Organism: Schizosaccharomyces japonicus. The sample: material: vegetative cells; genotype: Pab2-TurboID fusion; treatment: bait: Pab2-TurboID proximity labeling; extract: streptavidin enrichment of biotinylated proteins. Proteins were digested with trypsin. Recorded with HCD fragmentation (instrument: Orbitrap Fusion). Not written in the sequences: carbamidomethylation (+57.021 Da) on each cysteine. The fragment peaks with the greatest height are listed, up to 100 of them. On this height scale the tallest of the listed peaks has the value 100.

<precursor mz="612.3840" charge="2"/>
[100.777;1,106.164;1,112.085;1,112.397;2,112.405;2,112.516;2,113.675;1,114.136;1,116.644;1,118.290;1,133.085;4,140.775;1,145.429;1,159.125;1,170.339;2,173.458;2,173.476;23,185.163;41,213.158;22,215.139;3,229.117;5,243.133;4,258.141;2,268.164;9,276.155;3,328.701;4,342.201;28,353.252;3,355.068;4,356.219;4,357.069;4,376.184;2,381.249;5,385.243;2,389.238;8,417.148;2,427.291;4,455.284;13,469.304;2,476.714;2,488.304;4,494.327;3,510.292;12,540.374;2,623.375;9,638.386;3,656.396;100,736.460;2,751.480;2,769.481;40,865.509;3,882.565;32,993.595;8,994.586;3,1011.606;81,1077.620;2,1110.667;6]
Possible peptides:
1. LVELLPAVLEK [almost certain]
Modifications: none
Elemental formula: C58H102N12O16
Precursor mass error: -0.2 ppm
Explained intensity: 83%
Bond coverage: 8 of 10
Source protein: Elongation factor 3 (tef3, B6K119)
Organism: Schizosaccharomyces japonicus
Neutral mass: 1222.753 Da
Cleavage: one end was not made by the enzyme
Residues the ladder does not order: P6-A7, E10-K11
Peak identities: 656.396: y6 | 1011.606: y9 | 185.163: a2 | 769.481: y7 | 882.565: y8 | 342.201: b3 | 213.158: b2 | 455.284: b4 | 510.292: internal PAVLE | 268.164: internal PAV | 993.595: y9-H2O | 389.238: y3 | 1110.667: y10 | 381.249: internal LPAV | 229.117: internal VE | 488.304: y4 | 427.291: a4 | 328.701: y6++ | 356.219: internal ELL | 243.133: internal EL | 638.386: y6-H2O | 994.586: y9-NH3 | 276.155: y2 | 215.139: internal EL-CO | 736.460: b7 | 385.243: y7++ | 258.141: y2-H2O